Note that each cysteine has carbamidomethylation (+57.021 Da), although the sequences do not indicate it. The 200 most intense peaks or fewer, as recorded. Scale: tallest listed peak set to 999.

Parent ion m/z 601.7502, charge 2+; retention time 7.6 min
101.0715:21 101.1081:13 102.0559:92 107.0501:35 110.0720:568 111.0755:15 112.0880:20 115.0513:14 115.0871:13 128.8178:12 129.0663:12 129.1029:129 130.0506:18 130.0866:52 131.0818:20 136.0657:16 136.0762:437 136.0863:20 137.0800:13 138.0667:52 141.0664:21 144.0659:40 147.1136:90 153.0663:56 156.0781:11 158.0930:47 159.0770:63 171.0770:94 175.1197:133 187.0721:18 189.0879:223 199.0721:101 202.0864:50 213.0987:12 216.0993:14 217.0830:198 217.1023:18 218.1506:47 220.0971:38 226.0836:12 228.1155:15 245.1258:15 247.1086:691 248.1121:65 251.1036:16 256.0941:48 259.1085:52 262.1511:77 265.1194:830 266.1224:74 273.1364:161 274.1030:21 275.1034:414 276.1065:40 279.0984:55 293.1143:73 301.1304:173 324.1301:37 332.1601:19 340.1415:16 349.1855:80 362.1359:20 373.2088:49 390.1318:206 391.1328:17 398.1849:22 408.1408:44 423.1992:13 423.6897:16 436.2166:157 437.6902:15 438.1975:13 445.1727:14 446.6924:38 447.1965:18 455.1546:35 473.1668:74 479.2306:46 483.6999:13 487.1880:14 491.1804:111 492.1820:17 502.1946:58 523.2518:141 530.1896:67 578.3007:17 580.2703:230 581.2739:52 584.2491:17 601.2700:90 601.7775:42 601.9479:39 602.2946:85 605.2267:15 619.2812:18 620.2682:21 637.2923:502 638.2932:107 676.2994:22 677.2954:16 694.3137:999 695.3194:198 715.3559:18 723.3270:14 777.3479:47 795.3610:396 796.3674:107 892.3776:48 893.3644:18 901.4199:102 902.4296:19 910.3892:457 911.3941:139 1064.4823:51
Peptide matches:
1) EYDTGGGSSSSR (prob. 0.99)
Modifications: none; Monoisotopic mass: 1201.4847 Da; Matched intensity: 67%; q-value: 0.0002; Protein match: RNA-binding protein 15 (RBM15, Q96T37); Taxon: Homo sapiens; Observed mass: 1201.486 Da; Order not fixed by the main ion series: E1-Y2
Peaks accounted for:
y1 +R 175.1197
y2 +S 262.1511
y3 +S 349.1855
y4 +S 436.2166
y5 +S 523.2518
y6 +G 580.2703
y7 +G 637.2923
y8 +G 694.3137
y9 +T 795.3610
y9(2+) 398.1849
y10 +D 910.3892
b2 +EY 293.1143
b3 +D 408.1408
y1-NH3 158.0930
y2-NH3 245.1258
y3-NH3 332.1601
y7-H2O 619.2812
y7-NH3 620.2682
y8-H2O 676.2994
y9-H2O 777.3479
y10-H2O 892.3776
y10-NH3 893.3644
y10-H2O(2+) 446.6924
b2-H2O 275.1034
b3-H2O 390.1318
b4-H2O 491.1804
b6-H2O 605.2267
a1 102.0559
a2 265.1194
GG internal 115.0513
TG-CO internal 131.0818
TG-H2O internal 141.0664
TG internal 159.0770
DT-CO internal 189.0879
DT-H2O internal 199.0721
TGG internal 216.0993
DT internal 217.0830
YD-CO internal 251.1036
DTG-H2O internal 256.0941
DTG internal 274.1030
YD internal 279.0984
R-NH3 immonium 112.0880
Y immonium 136.0762
Y immonium 13C 137.0800
a2 13C 266.1224
b2-H2O 13C 276.1065
b3-H2O 13C 391.1328
y10-H2O(2+) 13C 447.1965
b4-H2O 13C 492.1820
y6 13C 581.2739
y7 13C 638.2932
y8 13C 695.3194
y9 13C 796.3674
y10 13C 911.3941

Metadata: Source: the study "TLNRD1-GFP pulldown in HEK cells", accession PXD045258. Biological source: Homo sapiens. Sample details: strain: HEK293T; material: cell lysate; genotype: transient expression of GFP; treatment: GFP bait (control); medium: DMEM with 10% fetal bovine serum; extract: GFP-Trap pulldown. Proteins were cut into peptides with trypsin. Spectra were acquired by HCD fragmentation; the instrument was Orbitrap Fusion Lumos.